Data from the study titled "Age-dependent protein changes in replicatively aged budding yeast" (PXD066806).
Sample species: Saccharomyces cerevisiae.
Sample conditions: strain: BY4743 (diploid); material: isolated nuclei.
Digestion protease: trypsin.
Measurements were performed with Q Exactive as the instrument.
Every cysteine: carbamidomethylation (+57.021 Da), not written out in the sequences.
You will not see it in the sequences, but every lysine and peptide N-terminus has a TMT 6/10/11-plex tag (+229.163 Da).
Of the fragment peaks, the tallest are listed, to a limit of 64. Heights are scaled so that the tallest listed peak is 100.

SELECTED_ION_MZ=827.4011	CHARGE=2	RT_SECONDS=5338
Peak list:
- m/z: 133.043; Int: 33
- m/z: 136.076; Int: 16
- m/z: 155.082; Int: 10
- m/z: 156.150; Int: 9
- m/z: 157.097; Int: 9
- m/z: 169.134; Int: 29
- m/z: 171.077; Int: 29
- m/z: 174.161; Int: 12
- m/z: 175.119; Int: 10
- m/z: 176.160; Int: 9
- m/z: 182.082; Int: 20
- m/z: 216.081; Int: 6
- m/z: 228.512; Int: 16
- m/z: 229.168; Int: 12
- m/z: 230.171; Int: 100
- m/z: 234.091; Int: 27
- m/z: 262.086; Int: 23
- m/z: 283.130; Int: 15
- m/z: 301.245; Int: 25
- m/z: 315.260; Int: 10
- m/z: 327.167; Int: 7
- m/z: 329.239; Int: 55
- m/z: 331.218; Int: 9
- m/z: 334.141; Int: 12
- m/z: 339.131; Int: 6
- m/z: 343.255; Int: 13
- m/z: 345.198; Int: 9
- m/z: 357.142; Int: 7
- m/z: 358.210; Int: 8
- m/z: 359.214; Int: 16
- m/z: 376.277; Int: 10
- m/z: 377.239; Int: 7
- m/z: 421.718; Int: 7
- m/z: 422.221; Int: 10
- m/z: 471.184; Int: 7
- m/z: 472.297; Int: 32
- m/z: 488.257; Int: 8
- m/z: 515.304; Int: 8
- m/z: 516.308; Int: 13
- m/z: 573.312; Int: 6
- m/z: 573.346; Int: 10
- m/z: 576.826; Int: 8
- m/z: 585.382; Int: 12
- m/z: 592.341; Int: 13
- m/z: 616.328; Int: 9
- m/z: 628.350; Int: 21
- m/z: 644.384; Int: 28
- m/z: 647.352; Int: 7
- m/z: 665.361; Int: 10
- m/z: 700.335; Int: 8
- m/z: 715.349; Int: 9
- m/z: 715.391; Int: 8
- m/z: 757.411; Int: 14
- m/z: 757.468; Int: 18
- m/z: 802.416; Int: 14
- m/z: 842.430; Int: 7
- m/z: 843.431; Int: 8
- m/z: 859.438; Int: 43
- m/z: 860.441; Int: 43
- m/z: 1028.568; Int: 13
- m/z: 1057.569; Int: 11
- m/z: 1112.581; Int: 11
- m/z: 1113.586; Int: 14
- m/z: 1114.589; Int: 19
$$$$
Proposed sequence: VPSDSSGPVGVCTY
Assignment confidence: 99%
Mods: only the fixed ones; Molecular formula: C68[13C]4H113N16[15N]O25S; Calculated monoisotopic mass: 1652.7919 Da; Error: -2.6 ppm; Source protein: Pentafunctional AROM polypeptide (ARO1, P08566); Protein positions: 804-817
Fragment assignments: 182.08 y1, 283.13 y2, 329.24 b1, 628.35 b4, 802.42 b6, 859.44 b7, 1112.58 b10, 301.25 a1, 133.04 imm. C(cam), 136.08 imm. Y, 230.17 cleaved tag, 860.44 b7 isotope, 1113.59 b10 isotope, 1114.59 b10 2nd isotope